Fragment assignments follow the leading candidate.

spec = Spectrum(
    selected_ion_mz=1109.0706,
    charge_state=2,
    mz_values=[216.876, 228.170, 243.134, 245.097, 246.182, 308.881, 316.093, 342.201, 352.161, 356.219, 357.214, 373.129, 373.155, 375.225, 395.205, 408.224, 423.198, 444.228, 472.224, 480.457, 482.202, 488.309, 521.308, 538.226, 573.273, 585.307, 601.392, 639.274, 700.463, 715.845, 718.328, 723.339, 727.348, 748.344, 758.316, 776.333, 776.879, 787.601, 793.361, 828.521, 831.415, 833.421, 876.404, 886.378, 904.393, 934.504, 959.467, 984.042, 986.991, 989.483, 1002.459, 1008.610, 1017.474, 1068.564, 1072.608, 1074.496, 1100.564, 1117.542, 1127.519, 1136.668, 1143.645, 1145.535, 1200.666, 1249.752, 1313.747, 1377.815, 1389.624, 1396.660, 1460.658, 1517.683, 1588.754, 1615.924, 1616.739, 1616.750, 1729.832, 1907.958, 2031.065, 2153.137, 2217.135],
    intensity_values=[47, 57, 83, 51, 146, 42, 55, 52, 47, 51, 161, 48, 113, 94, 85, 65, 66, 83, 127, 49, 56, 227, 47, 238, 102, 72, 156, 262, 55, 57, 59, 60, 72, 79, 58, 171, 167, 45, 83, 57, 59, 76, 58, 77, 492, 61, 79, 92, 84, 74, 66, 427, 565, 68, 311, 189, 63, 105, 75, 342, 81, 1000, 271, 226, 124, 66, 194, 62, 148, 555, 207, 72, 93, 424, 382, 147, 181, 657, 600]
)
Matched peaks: y2 at 246.182, y3 at 375.225, y4 at 488.309, y5 at 601.392, y6 at 700.463, y8 at 828.521, y10 at 1072.608, y11 at 1143.645, y12 at 1200.666, y13 at 1313.747, y19 at 2031.065, b4 at 423.198, b5 at 538.226, b6 at 639.274, b7 at 776.333, b8 at 904.393, b9 at 1017.474, b10 at 1074.496, b11 at 1145.535, b11(2+) at 573.273, b13 at 1389.624, b14 at 1460.658, b15 at 1517.683, b16 at 1616.750, b17 at 1729.832, y2-H2O at 228.170, y3-H2O at 357.214, y10-CH4SO at 1008.610, y12-CH4SO at 1136.668, y13-CH4SO at 1249.752, y14-CH4SO at 1377.815, y16-CH4SO at 1615.924, b7-H2O at 758.316, b8-H2O at 886.378, b11-H2O at 1127.519, b14-CH4SO at 1396.660, b19-CH4SO at 1907.958, a4 at 395.205, a9 at 989.483, a11 at 1117.542, a16 at 1588.754, precursor-NH3(2+) at 1100.564, precursor at 2217.135, int. IE at 243.134, int. PM[Oxidation] at 245.097, int. IEV at 342.201, int. DVH at 352.161, int. IIE at 356.219, int. GAPM[Oxidation] at 373.155, int. PM[Oxidation]AGV at 472.224, int. DTHQ at 482.202, int. PM[Oxidation]AGVI at 585.307
Likeliest peptide: ADVHDTHQIGAPM[Oxidation]AGVIIEVK
Est. probability: 99%
Runners-up: none
Modifications: oxidation on M13; Elemental formula: C96H157N27O31S; Matched intensity: 80%; Backbone bonds with an ion: 16 of 20; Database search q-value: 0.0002; Source protein: Pyruvate carboxylase 2 (PYC2, P32327); Position in protein: 1096-1116; Species: Saccharomyces cerevisiae; Residues the ladder does not order: A1-D2, V3-H4, P12-M13, V20-K21

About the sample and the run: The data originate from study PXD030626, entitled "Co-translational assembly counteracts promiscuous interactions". Sample: Saccharomyces cerevisiae. Recorded for this sample: material: affinity pull-down eluate. Cleavage enzyme: trypsin. Mass spectrometer: Orbitrap Fusion Lumos. The peak lists were processed by MaxQuant, which moves fragments of known charge to their 1+ m/z.